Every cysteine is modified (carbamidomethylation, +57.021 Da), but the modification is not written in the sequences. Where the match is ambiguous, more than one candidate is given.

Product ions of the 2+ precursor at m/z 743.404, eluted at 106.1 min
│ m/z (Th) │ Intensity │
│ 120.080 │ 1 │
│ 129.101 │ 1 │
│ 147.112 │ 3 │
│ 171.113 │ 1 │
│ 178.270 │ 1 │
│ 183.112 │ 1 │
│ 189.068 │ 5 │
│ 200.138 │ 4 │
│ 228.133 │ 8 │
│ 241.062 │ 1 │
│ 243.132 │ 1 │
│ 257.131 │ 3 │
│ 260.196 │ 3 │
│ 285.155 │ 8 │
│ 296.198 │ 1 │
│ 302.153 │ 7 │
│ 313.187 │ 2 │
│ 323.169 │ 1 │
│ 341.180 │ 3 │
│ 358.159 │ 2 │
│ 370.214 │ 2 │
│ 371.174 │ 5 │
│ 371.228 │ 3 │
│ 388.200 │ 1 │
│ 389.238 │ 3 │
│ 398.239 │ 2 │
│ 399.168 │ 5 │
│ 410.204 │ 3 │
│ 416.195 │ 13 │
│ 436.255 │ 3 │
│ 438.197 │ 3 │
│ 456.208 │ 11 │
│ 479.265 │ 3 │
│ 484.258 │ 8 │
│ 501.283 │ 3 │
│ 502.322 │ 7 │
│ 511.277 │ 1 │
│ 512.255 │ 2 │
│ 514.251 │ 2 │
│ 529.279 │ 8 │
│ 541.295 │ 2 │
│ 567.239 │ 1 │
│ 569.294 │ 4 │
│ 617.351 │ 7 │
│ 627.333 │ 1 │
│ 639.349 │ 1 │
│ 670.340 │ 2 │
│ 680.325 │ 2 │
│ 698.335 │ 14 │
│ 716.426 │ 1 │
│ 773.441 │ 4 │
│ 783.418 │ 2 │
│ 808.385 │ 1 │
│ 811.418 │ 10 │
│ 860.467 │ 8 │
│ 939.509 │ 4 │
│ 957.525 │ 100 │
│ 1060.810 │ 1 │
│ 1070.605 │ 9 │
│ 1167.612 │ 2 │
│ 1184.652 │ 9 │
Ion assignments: 147.112 [y1]; 260.196 [y2]; 389.238 [y3]; 502.322 [y4]; 617.351 [y5]; 716.426 [y6]; 773.441 [y7]; 860.467 [y8]; 957.525 [y9]; 479.265 [y9++]; 1070.605 [y10]; 1184.652 [y11]; 189.068 [b2]; 302.153 [b3]; 416.195 [b4]; 529.279 [b5]; 129.101 [y1-H2O]; 371.228 [y3-H2O]; 939.509 [y9-H2O]; 1167.612 [y11-NH3]; 399.168 [b4-NH3]; 512.255 [b5-NH3]; 388.200 [a4]; 501.283 [a5]; 171.113 [int GL]; 200.138 [int LN-CO]; 228.133 [int LN]; 243.132 [int IE]; 285.155 [int GLN]; 341.180 [int PSGV]; 358.159 [int DIE]; 398.239 [int GLNL]; 456.208 [int PSGVD]; 569.294 [int PSGVDI]
Putative peptide: MGLNLPSGVDIEIK
Confidence: very high
Molecular formula: C65H112N16O21S; Bond coverage: 12 of 13; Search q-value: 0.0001; From protein: Small ribosomal subunit protein uS10 (rpsJ, Q931G5); Residues: 88-101; Organism: Staphylococcus aureus; Measured neutral mass: 1484.793 Da; Order not shown by the fragments: M1-G2

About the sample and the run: The specimen is from Staphylococcus aureus. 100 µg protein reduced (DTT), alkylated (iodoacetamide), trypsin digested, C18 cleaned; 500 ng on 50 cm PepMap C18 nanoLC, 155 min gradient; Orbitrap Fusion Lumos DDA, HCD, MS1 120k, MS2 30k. Protease used: trypsin. Instrument of acquisition: Orbitrap Fusion Lumos.